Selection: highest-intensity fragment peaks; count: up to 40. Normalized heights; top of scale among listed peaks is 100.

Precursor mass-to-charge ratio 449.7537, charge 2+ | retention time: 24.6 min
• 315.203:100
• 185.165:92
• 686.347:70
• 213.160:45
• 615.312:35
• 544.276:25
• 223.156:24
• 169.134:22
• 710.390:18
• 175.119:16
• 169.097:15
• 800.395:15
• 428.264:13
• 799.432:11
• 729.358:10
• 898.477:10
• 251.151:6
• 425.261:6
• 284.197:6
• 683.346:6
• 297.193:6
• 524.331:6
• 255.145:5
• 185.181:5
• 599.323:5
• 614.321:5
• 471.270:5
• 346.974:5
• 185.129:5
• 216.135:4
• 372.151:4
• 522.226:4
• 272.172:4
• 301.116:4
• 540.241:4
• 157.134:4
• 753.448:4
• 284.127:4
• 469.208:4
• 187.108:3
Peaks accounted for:
* 315.203 = y3 +PAK
* 544.276 = y6 +GGD
* 615.312 = y7 +A
* 686.347 = y8 +A
* 799.432 = y9 +L
* 213.160 = b2 +VL
* 284.197 = b3 +A
* 297.193 = y3-H2O
* 185.165 = a2
* 157.134 = internal-LA-CO
* 169.097 = internal-PA
* 185.129 = internal-LA
* 284.127 = internal-DPA
* 301.116 = internal-AGGD
Possible sequences: {"VLAAGGDPAK": "99%"}
Mods: none
Molecular formula: C39H67N11O13
Theoretical neutral mass: 897.4920 Da
Precursor mass error: +1.0 ppm
Intensity explained: 66%
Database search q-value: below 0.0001
Source protein: Diaminopimelate decarboxylase (lysA, P19572)
Position in protein: 89-98
Taxon: Pseudomonas aeruginosa
Residues the ladder does not order: G5-D7, P8-K10

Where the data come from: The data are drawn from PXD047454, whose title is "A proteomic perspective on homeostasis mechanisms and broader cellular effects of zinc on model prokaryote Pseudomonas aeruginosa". Origin (species): Pseudomonas aeruginosa PAO1. Recorded for this sample: material: cells; medium: M9 minimal medium; time: 16 h (mid-log phase). Cleavage enzyme: trypsin. Acquisition instrument: Q Exactive.